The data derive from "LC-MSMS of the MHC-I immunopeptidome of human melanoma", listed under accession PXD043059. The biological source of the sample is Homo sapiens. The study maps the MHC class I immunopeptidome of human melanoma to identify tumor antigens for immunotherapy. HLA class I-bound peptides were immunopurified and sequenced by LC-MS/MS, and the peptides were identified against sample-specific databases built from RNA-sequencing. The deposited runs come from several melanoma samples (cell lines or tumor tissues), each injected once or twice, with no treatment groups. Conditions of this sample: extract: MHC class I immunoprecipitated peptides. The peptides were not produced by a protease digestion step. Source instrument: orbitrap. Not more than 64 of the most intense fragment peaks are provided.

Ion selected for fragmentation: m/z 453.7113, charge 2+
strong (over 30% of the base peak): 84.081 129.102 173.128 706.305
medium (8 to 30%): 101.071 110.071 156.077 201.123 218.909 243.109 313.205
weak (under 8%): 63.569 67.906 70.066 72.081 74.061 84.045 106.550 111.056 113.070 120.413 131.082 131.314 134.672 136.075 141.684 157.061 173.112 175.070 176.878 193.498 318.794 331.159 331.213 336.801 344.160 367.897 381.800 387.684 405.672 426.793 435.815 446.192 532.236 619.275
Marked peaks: 72.081 imm. V, 74.061 a1, 110.071 imm. H, 156.077 y1, 157.061 internal SS-H2O, 173.128 a2, 175.070 internal SS, 201.123 b2, 243.109 y2, 344.160 y3, 532.236 y5, 619.275 y6, 706.305 y7
Candidates: {"TVSSSTTSH": "99%"}
Modified residues: none
Matched intensity: 54%
Backbone bonds with an ion: 6 of 8
Protein: Vacuolar protein sorting-associated protein 37A (VPS37A, Q8NEZ2)
Protein positions: 178-186
Observed mass: 905.408 Da